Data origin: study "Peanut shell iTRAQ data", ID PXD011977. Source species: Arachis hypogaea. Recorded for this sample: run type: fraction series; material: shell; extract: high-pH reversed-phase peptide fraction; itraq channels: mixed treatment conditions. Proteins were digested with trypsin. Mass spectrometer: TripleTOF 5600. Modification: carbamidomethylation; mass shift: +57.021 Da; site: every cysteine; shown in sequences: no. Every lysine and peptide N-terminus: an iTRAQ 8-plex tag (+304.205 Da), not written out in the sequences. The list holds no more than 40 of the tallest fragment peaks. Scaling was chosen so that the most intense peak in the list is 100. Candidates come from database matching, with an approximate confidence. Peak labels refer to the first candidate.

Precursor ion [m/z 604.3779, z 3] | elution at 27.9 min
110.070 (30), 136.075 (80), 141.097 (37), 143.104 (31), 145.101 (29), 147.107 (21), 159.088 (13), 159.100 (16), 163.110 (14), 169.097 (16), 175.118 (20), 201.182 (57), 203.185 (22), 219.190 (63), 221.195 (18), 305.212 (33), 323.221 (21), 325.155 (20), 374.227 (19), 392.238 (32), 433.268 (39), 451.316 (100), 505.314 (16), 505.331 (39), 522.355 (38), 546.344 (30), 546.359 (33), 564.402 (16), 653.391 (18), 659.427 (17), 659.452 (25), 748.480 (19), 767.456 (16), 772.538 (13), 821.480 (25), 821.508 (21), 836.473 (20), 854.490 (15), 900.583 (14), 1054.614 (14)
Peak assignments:
y1 +K 451.316
y2 +I 564.402
y4 +PS 748.480
b1 +Q 433.268
b2 +I 546.359
b3 +L 659.427
b4 +L 772.538
b5 +Q 900.583
immonium Y 136.075
tag ion 305.212
Likeliest peptide: QILLQYPSIK
Posterior probability: 99%
Modified residues: only the fixed ones | Precursor mass error: -3.3 ppm | Backbone bonds with an ion: 8 of 9 | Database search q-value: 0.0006 | Precursor neutral mass: 1810.112 Da | Order not shown by the fragments: P7-S8